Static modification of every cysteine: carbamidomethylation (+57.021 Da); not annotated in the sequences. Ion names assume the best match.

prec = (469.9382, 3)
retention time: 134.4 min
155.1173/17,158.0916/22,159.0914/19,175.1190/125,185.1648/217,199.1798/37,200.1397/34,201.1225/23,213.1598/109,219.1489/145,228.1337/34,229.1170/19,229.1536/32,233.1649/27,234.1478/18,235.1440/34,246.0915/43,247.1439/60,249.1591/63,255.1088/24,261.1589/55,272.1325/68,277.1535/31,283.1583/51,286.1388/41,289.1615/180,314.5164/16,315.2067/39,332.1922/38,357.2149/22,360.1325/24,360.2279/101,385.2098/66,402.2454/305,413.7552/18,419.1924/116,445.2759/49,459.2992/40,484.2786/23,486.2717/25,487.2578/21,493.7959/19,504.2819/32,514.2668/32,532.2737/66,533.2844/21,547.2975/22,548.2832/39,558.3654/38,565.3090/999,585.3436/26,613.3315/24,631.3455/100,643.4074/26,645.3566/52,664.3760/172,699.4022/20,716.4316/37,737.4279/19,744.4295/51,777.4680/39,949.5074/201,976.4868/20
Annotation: {"y1 +R": 175.1190, "y2 +N": 289.1615, "y3 +I": 402.2454, "y4 +Y": 565.3090, "y4++": 283.1583, "y5 +V": 664.3760, "y6 +L": 777.4680, "y8 +GD": 949.5074, "b2 +VL": 213.1598, "b3 +F": 360.2279, "b4 +V": 459.2992, "b6 +GD": 631.3455, "b7 +L": 744.4295, "y1-NH3": 158.0916, "y2-NH3": 272.1325, "y4-H2O": 547.2975, "y4-NH3": 548.2832, "b6-H2O": 613.3315, "a2": 185.1648, "a7": 716.4316, "internal IN-CO": 200.1397, "internal DL-CO": 201.1225, "internal FV-CO": 219.1489, "internal IN": 228.1337, "internal DL": 229.1170, "internal LF-CO": 233.1649, "internal FV": 247.1439, "internal YI-CO": 249.1591, "internal LF": 261.1589, "internal YI": 277.1535, "internal GDL": 286.1388, "internal VGDL": 385.2098, "internal FVGD": 419.1924}
Peptide call: VLFVGDLVYINR
Chance of being right: 99%
Other candidates: none close
Modified residues: none; Molecular formula: C67H106N16O17; Calculated mass: 1406.7922 Da; Explained intensity: 81%; Backbone bonds with an ion: 9 of 11; Protein match: Beta lactamase (cphA2, O67103); Position in protein: 193-204; Species: Aquifex aeolicus; Residues the ladder does not order: V1-L2, G5-D6

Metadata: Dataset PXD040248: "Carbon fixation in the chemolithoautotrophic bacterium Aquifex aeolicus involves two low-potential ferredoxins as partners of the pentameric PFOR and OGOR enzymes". The sample analysed here came from Aquifex aeolicus. The sample: strain: VF5; material: cells; medium: SME mineral medium with thiosulfate under H2/CO2; time: late exponential phase; extract: total protein extract (5% SDS), S-Trap digestion. Peptides were generated by digestion with trypsin. Fragmentation was carried out by HCD, with Q Exactive as the instrument.